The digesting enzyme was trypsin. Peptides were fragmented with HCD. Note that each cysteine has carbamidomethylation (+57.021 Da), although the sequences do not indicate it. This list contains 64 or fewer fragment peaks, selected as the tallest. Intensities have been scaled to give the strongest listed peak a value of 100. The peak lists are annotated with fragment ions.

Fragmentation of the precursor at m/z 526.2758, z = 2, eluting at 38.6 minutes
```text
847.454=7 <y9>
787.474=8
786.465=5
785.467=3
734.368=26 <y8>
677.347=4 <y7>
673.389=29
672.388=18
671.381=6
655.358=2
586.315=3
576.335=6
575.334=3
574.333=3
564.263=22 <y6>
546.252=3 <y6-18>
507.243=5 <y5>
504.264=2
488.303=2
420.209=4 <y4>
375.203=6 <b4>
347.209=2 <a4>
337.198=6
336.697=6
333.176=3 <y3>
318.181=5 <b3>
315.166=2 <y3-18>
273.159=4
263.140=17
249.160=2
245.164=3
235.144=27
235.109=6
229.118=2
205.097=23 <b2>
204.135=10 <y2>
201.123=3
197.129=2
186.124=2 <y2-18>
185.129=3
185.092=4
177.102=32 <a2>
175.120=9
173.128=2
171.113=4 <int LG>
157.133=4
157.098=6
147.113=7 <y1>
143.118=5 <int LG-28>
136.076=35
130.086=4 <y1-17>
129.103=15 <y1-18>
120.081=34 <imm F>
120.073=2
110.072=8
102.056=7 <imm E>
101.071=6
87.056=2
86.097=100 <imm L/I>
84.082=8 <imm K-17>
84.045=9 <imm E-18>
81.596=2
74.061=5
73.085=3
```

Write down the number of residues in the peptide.
It has 11 residues.

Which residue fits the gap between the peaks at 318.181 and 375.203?
Observed 57.022, residue mass 57.021, matched to glycine (G).

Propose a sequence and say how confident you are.
  GFLGIGSSEGK 99%

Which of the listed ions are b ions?
b2, b3 and b4.

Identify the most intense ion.
For m/z 86.097, the assignment is imm L/I: the immonium ion of leucine or isoleucine.

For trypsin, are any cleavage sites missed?
Zero missed sites.

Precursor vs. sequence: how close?
The calculated m/z comes out at 526.2746, for an error of +2.3 ppm.